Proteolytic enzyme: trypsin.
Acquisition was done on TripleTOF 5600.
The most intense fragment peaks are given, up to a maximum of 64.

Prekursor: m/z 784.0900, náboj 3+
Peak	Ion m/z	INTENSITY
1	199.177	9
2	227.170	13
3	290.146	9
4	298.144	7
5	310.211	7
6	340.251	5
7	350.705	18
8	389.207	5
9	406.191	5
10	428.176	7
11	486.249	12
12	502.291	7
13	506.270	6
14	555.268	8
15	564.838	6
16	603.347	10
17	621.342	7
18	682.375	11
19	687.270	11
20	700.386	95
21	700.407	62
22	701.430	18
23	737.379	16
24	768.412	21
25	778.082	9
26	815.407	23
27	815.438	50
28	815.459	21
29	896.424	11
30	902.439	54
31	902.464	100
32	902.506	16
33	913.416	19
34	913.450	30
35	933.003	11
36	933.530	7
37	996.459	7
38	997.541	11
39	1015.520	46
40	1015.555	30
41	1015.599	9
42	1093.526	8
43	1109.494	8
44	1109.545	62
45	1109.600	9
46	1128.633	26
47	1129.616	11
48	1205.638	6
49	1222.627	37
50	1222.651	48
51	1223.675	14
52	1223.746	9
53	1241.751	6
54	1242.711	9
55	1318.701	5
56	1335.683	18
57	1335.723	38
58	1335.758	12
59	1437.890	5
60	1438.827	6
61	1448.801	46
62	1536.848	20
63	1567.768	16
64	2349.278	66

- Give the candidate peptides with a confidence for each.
  LISGDPSNEPVLLLSDPTLVDR
Posterior probability: 0.99

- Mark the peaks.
  - y8, 902.464
- y6, 700.407
- b11, 1109.545
- y7, 815.438
- b14, 1448.801
- b13, 1335.723
- b12, 1222.627
- y9, 1015.555
- y10, 1128.633
- b9, 913.416
- y6(2+), 350.705
- b5, 486.249
- y9-H2O, 997.541
- y17(2+), 933.003
- y6-H2O, 682.375
- y5, 603.347
- precursor-H2O(3+), 778.082
- a2, 199.177
- y2, 290.146
- internal PVL, 310.211
- internal PSNE, 428.176
- y4, 502.291
- y3, 389.207
- b13-NH3, 1318.701

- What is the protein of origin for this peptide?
  Collagen alpha-1(XXVIII) chain (Col28a1, Q2UY11), residues 201 to 222.

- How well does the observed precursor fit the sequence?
  Using the theoretical m/z of 784.0882, one obtains an error of +2.3 ppm.

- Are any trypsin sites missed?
  None present.